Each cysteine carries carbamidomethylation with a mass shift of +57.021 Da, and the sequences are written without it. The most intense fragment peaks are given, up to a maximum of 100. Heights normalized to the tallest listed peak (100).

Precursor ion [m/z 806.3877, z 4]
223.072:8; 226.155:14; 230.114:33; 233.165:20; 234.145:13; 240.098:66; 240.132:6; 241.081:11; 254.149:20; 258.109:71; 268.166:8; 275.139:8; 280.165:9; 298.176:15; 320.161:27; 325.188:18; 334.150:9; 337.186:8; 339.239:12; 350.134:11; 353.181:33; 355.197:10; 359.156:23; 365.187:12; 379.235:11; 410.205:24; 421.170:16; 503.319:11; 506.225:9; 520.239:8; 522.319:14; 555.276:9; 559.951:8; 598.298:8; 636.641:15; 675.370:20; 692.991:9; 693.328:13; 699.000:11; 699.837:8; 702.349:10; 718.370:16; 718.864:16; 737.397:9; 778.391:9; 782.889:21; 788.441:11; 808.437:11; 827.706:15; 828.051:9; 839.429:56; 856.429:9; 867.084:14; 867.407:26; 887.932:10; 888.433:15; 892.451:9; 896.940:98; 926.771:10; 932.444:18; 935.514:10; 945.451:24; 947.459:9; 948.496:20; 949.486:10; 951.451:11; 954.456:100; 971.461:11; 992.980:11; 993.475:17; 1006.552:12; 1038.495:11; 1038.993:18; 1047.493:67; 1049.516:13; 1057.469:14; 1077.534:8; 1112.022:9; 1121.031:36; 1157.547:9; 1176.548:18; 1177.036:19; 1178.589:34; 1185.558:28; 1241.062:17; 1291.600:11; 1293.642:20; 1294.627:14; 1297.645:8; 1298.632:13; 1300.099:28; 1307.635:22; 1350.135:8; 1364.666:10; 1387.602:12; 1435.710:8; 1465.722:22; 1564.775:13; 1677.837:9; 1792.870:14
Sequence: EQLGPVTQEFWDN(deam)LEKETEGLRQEMSK (0.99)
Chemical formula: C139H216N36O50S
Share of listed intensity explained: 67%
Backbone bonds with an ion: 19 of 26
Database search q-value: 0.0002
Organism: Homo sapiens
Order taken from the database: E1-Q2, P5-V6, T7-Q8, G20-L21, R22-E24, S26-K27
Peak annotations: 234.145 y2 +SK, 365.187 y3 +M, 778.391 y6 +RQE, 948.496 y8 +GL, 1077.534 y9 +E, 1178.589 y10 +T, 1307.635 y11 +E, 1435.710 y12 +K, 718.370 y12²⁺, 1564.775 y13 +E, 782.889 y13²⁺, 1677.837 y14 +L, 839.429 y14²⁺, 559.951 y14³⁺, 1792.870 y15 +N(deam), 896.940 y15²⁺, 598.298 y15³⁺, 954.456 y16²⁺ +D, 636.641 y16³⁺, 1047.493 y17²⁺ +W, 1121.031 y18²⁺ +F, 1185.558 y19²⁺ +E, 1300.099 y21²⁺ +TQ, 867.084 y21³⁺, 932.444 y23³⁺ +PV, 951.451 y24³⁺ +G, 258.109 b2 +EQ, 887.932 y15-H2O²⁺, 888.433 y15-NH3²⁺, 945.451 y16-H2O²⁺, 1038.495 y17-H2O²⁺, 1038.993 y17-NH3²⁺, 1112.022 y18-H2O²⁺, 1176.548 y19-H2O²⁺, 1177.036 y19-NH3²⁺, 1241.062 y20-NH3²⁺, 1291.600 y21-NH3²⁺, 240.098 b2-H2O, 241.081 b2-NH3, 353.181 b3-H2O, 410.205 b4-H2O, 1297.645 b11-H2O, 1157.547 b20-H2O²⁺, 230.114 a2, 254.149 int GPV, 268.166 int LGP, 280.165 int PVT-H2O, 298.176 int PVT, 355.197 int GPVT, 359.156 int TQE, 506.225 int TQEF, 555.276 int PVTQE, 702.349 int PVTQEF

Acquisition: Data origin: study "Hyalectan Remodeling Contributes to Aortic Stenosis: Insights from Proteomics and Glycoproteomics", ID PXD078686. Taxon: Homo sapiens. Sample conditions: material: aortic valve leaflet; extract: 4 M guanidine hydrochloride extract (core matrisome), deglycosylated. Enzyme: trypsin. Acquisition details: instrument Q Exactive HF, fragmentation HCD.